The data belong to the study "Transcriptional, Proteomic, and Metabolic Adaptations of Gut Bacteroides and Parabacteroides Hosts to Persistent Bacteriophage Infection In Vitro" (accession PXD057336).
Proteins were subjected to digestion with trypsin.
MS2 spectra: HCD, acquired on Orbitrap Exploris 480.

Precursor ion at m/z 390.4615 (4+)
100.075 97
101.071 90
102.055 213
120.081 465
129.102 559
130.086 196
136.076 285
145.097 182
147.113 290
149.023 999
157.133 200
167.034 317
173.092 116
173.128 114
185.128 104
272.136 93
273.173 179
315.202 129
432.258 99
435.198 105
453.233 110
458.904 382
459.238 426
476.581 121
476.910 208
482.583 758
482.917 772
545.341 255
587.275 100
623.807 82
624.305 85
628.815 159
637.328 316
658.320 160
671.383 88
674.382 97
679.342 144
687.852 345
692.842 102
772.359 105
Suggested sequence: IATVRDDNELREK - near certain
Elemental formula: C64H111N21O24; Mass error: +3.7 ppm; Explained intensity: 57%; Bond coverage: 7 of 12; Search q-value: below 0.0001; Precursor neutral mass: 1557.817 Da
Assignments: 147.11: y1 | 432.26: y3 | 545.34: y4 | 273.17: y4^2 | 674.38: y5 | 637.33: y10^2 | 687.85: y11^2 | 458.90: y11^3 | 482.58: y12^3 | 185.13: b2 | 129.10: y1-H2O | 130.09: y1-NH3 | 628.82: y10-NH3^2 | 679.34: y11-NH3^2 | 157.13: a2 | 102.06: Imm-E | 459.24: y11^3 isotope | 482.92: y12^3 isotope